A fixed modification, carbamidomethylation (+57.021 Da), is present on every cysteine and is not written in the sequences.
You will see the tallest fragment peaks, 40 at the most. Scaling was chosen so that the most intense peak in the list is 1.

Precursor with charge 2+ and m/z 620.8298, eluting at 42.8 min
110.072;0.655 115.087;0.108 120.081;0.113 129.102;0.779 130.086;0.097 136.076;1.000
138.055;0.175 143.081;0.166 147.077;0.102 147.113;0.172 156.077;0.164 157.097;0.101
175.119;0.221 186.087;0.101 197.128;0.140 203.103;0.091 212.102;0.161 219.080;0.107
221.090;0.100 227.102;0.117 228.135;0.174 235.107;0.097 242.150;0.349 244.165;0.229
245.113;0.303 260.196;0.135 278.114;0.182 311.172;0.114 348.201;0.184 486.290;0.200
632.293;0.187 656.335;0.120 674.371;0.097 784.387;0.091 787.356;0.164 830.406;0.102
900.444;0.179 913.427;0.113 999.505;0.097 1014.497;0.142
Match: AAVVIDQEGNPK (confidence 0.99)
Modifications: none | Monoisotopic mass: 1239.6459 Da | Error: -0.7 ppm | Explained intensity: 30% | Cleavages seen: 6 of 11 | Source protein: Large ribosomal subunit protein uL14c (rpl14, P56792) | Position in protein: 83-94 | Protein's organism: Arabidopsis thaliana | Observed mass: 1239.645 Da | Peptide ends: one end was not made by the enzyme
Labelled peaks:
a2	115.087
y1-H2O	129.102
y1-NH3	130.086
b2	143.081
y1	147.113
b3	242.150
y2	244.165
y7	787.356
y8	900.444
y9	999.505

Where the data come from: In terms of species, the sample is from Arabidopsis thaliana. Sample details: genotype: FER-GFP transgenic; treatment: FER-GFP pull-down. The proteins were cleaved with trypsin. Note that the data were acquired on Q Exactive Plus with HCD fragmentation.